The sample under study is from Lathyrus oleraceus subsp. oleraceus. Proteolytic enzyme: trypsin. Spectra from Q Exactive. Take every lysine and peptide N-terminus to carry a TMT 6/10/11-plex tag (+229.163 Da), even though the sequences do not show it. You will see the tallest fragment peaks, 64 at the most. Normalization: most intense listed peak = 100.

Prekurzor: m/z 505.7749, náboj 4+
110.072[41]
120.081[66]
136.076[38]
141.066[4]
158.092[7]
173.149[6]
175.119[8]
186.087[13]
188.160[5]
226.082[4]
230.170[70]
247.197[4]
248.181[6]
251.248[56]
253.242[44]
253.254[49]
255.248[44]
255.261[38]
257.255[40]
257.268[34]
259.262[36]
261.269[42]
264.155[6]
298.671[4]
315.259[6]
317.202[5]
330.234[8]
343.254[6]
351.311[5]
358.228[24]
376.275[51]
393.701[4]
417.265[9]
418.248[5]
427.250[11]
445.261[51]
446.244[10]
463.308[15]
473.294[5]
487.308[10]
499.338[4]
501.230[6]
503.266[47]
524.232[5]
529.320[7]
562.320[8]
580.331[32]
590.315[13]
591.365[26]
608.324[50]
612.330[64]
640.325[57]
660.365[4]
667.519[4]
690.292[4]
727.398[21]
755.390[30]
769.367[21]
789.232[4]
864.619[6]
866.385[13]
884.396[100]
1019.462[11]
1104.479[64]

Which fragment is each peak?
376.275 -> y1 +K, 591.365 -> y3 +SQ, 317.202 -> b1 +S, 446.244 -> b2 +E, 503.266 -> b3 +G, 640.325 -> b4 +H, 769.367 -> b5 +E, 884.396 -> b6 +D, 524.232 -> b7++ +Y, 1104.479 -> b8 +G, 866.385 -> b6-H2O, 418.248 -> a2, 612.330 -> a4, 110.072 -> imm. H, 136.076 -> imm. Y, 230.170 -> tag ion

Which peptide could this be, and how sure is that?
- SEGHEDYGLLVSQK (prob. 0.99)

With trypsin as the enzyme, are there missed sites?
Missed sites: 0.

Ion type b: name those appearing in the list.
b1, b2, b3, b4, b5, b6, b7 and b8.

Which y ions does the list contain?
y1 and y3.